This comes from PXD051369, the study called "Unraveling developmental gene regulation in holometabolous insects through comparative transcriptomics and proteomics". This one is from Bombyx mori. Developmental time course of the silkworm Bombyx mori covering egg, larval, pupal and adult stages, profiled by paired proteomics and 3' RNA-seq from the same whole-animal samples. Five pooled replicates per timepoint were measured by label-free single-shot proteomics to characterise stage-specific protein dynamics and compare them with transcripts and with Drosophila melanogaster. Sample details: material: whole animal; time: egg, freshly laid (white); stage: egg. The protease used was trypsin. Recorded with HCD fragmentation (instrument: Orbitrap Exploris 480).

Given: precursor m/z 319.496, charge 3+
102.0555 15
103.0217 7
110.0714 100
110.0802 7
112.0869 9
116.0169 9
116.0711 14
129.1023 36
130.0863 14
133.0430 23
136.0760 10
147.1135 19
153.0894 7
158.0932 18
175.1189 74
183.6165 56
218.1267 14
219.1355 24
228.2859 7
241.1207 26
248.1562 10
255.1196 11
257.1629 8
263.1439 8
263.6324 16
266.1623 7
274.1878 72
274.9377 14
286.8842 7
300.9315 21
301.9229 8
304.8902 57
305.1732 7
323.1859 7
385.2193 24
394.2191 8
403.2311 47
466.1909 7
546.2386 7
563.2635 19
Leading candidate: HKGAC(cam)EVR, 99%
Elemental formula: C38H65N15O12S | Matched intensity: 53% | Cleavages seen: 6 of 7 | Precursor neutral mass: 955.466 Da
Labelled peaks:
immonium E: 102.0555
immonium H: 110.0714
immonium R-NH3: 112.0869
immonium C(cam): 133.0430
b3-H2O^2: 153.0894
y1-NH3: 158.0932
y1: 175.1189
y2-NH3: 257.1629
b2: 266.1623
y2: 274.1878
b3-H2O: 305.1732
b3: 323.1859
y3-H2O: 385.2193
b4: 394.2191
y3: 403.2311
y4-NH3: 546.2386
y4: 563.2635